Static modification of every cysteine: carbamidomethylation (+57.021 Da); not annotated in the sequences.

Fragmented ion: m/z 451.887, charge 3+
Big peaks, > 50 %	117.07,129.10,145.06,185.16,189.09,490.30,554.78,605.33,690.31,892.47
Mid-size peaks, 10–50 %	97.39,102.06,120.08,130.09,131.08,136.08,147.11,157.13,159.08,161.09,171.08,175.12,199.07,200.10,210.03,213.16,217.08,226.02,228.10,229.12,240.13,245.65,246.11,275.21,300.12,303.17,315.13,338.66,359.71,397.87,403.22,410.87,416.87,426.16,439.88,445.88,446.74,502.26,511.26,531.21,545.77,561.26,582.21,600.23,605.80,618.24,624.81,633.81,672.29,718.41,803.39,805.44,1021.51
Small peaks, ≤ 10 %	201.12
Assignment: SGTSESSIDSQKK
Confidence: 0.99
Next best: none
Formula: C53H92N16O25; Monoisotopic mass: 1352.6420 Da; Measured neutral mass: 1352.639 Da; Order taken from the database: S10-Q11
Ions assigned: {"E immonium": 102.06, "a2+": 117.07, "y1-H2O+": 129.10, "y1-NH3+": 130.09, "internal-GT-CO": 131.08, "b2+": 145.06, "y1+": 147.11, "internal-GT": 159.08, "internal-TS-CO": 161.09, "internal-TS-H2O": 171.08, "internal-TS": 189.09, "internal-SE-H2O": 199.07, "internal-SI": 201.12, "internal-SE": 217.08, "b3-H2O+": 228.10, "internal-ID": 229.12, "y4++": 245.65, "b3+": 246.11, "y2+": 275.21, "y5++": 303.17, "b4-H2O+": 315.13, "y6++": 359.71, "y7++": 403.22, "precursor-H2O+++": 445.88, "y8++": 446.74, "y4+": 490.30, "y9-H2O++": 502.26, "y9++": 511.26, "b6-H2O+": 531.21, "y10-H2O++": 545.77, "y10++": 554.78, "y5+": 605.33, "b7-H2O+": 618.24, "y12-H2O++": 624.81, "y12++": 633.81, "y6+": 718.41, "y7+": 805.44, "y8+": 892.47, "y9+": 1021.51}

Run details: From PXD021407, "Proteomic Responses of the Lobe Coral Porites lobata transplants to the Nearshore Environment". The specimen is from Porites lobata. Digestion of the proteins employed trypsin. Instrument = Q Exactive; fragmentation = HCD.